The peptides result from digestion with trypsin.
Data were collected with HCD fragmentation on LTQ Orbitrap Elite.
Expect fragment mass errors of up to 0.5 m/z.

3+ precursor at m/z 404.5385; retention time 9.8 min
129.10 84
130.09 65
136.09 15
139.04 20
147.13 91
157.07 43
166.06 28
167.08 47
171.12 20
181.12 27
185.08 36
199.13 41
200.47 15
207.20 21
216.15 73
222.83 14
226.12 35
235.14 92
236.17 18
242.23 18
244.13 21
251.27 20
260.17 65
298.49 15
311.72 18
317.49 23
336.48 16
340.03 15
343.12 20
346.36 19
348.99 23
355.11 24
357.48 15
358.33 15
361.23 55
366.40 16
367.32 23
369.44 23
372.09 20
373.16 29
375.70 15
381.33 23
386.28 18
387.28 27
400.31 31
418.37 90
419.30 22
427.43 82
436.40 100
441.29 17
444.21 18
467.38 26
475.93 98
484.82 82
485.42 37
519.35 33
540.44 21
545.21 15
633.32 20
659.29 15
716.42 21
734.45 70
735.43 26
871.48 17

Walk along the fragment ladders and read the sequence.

The precursor appears at m/z 404.5385 with charge 3+; its neutral mass is 1210.594 Da.

y ladder (C-terminus first), start = water + proton (19.018):
y1 147.13: +128.11 = K/Q
y2 260.17: +113.04 = L/I
y3 361.23: +101.06 = T
y4 418.37: +57.14 = G
y5 519.35: +100.98 = T
y6 633.32: +113.97 = N
y7 734.45: +101.13 = T
y8 871.48: +137.03 = H
Remaining mass between the last y ion and MH+: 340.12 = a gap, left open

So far the sequence reads (340.12 Da)HTNTGTL(K/Q), with masses in place of the unread parts. Each L may be isoleucine.

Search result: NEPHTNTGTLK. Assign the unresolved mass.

NEP weighs 340.138, for the gap of 340.12.
Total: 1210.594 Da calculated, 1210.594 Da from the precursor.

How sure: very strong
Fragment annotation: 147.13 y1, 260.17 y2, 361.23 y3, 181.12 y3++, 418.37 y4, 519.35 y5, 633.32 y6, 317.49 y6++, 734.45 y7, 871.48 y8, 436.40 y8++, 484.82 y9++, 244.13 b2, 129.10 y1-H2O, 242.23 y2-H2O, 716.42 y7-H2O, 226.12 b2-H2O, 216.15 a2, 419.30 y4 isotope, 735.43 y7 isotope